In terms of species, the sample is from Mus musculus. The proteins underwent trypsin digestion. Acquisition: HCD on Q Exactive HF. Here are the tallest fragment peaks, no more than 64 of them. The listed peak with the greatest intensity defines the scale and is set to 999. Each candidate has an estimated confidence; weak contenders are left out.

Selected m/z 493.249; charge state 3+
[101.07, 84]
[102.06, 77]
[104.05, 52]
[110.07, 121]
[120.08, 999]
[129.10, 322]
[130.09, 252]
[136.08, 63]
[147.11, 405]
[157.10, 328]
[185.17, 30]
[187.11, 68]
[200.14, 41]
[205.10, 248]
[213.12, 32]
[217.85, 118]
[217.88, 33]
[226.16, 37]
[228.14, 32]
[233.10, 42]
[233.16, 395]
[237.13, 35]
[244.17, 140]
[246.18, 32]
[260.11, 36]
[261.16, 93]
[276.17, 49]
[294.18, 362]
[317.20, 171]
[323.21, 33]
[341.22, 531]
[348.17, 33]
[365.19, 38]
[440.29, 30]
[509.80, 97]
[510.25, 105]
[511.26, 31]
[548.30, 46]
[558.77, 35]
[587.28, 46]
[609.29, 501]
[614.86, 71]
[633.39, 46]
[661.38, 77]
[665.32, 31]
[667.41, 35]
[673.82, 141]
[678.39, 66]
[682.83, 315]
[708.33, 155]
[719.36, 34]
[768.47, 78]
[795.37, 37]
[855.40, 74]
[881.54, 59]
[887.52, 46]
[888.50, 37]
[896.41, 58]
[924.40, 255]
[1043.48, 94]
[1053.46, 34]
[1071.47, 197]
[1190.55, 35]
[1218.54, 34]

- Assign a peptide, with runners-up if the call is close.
  LFTTRSFDSEFK
Conf.: 99%
Alternatives: none close

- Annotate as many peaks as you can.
  102.06 imm E, 120.08 imm F, 129.10 y1-H2O, 130.09 y1-NH3, 147.11 y1, 233.16 a2, 261.16 b2, 276.17 y2-H2O, 294.18 y2, 558.77 y9^2, 609.29 y10^2, 673.82 y11-H2O^2, 682.83 y11^2
Likely co-fragmented peptide: TMQVHLTVQVPPK, 3+, precursor 493.28. Ions: 233.10 b2, 244.17 y2, 341.22 y3, 440.29 y4, 667.41 y6, 881.54 y8